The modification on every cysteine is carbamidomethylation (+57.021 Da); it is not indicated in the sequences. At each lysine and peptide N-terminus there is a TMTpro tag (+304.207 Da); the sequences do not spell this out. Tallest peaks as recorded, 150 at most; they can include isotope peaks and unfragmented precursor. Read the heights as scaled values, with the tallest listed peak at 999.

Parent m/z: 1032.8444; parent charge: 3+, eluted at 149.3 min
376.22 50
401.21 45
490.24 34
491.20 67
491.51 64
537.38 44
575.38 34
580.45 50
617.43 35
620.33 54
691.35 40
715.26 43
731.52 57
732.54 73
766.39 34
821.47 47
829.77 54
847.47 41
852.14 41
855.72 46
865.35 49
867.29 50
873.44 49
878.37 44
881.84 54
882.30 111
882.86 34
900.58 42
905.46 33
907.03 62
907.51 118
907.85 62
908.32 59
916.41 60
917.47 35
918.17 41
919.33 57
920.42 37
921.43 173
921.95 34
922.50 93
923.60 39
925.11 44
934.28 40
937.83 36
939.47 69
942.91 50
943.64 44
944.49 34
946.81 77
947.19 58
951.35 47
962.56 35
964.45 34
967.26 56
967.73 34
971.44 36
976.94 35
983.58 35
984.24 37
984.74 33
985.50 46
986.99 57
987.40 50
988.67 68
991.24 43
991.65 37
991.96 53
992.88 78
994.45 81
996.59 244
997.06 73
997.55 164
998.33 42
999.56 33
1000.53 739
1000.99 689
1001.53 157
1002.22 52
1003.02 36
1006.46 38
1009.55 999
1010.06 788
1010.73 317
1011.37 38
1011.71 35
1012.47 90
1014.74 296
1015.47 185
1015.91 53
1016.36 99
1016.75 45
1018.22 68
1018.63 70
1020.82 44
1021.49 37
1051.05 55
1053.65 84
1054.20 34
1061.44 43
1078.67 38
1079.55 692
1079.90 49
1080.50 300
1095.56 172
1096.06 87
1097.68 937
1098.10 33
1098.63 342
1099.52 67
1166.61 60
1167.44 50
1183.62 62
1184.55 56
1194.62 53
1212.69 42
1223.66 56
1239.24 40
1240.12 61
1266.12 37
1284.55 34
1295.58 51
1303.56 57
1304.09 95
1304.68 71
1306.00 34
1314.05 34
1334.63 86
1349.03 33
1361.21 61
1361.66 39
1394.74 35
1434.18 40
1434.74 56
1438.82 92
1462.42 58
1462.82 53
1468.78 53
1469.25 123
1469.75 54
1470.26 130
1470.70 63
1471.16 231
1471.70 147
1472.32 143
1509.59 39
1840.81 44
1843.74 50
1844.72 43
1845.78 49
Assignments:
mz,ion
537.38,y5
731.52,y7
996.59,y10
1097.68,y11
1212.69,y12
1438.82,y14
882.30,y17^2
1009.55,y20^2
1095.56,y22^2
1304.09,y26^2
376.22,b1
491.20,b2
620.33,b3
691.35,b4
907.51,b6
964.45,b7
1079.55,b8
1166.61,b9
1334.63,b11
1000.53,b17^2
1167.44,b9 13C
Top candidate: ADEASEGDSPAPARPEDTPPAPPPPPAR - 0.99
Precursor error: -0.2 ppm; Share of listed intensity explained: 33%; Bonds covered: 15 of 27; Neutral mass: 3095.511 Da; Order not shown by the fragments: S5-E6, P10-A11, P12-R14, P15-E16, P19-A21, P24-R28

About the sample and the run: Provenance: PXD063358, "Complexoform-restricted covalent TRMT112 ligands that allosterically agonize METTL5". The sample was prepared from Homo sapiens. The sample: strain: Ramos; material: cells; extract: streptavidin enrichment of probe-labelled proteins (protein-directed ABPP); method: TMT multiplex, MS3, Orbitrap; multiplexed conditions: DMSO or competitors FWG-1A, FWG-1B, FWG-2A, FWG-2B (50 µM, 3 h) followed by alkyne probes FWG-3A, FWG-3B, FWG-4A, FWG-4B (10 µM, 1 h); fraction: 02. Digestion of the proteins employed trypsin. Fragment ions were generated by CID. Low-resolution MS/MS; allow 0.5 m/z on fragment masses.